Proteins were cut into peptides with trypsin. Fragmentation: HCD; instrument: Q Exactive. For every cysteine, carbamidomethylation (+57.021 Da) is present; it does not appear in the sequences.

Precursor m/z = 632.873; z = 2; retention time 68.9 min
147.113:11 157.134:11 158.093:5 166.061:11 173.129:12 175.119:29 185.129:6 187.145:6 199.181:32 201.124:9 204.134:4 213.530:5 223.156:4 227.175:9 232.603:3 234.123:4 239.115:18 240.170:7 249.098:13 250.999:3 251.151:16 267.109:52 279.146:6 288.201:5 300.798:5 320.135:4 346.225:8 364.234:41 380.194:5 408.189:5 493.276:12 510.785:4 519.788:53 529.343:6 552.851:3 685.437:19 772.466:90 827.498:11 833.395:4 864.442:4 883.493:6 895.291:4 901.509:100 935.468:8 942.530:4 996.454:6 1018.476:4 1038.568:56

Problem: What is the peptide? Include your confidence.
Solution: IIHESGVQILR (0.99)

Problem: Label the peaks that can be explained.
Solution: 158.093 (y1-NH3), 175.119 (y1), 199.181 (a2), 223.156 (internal IH-CO), 227.175 (b2), 239.115 (internal HE-CO), 249.098 (internal HE-H2O), 251.151 (internal IH), 267.109 (internal HE), 288.201 (y2), 346.225 (b3-H2O), 364.234 (b3), 380.194 (internal IHE), 493.276 (b4), 510.785 (y9-H2O++), 519.788 (y9++), 529.343 (y4), 685.437 (y6), 772.466 (y7), 883.493 (y8-H2O), 901.509 (y8), 1038.568 (y9)

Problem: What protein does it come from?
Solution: Aspartate dehydrogenase domain-containing protein (Aspdh, Q5I0J9), residues 83 to 93; number of other genes with the same peptide: 1.

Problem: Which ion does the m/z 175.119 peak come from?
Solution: The peak at m/z 175.119 is y1: the last residue (R), charge 1+.

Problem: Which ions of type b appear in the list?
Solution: b2, b3 and b4.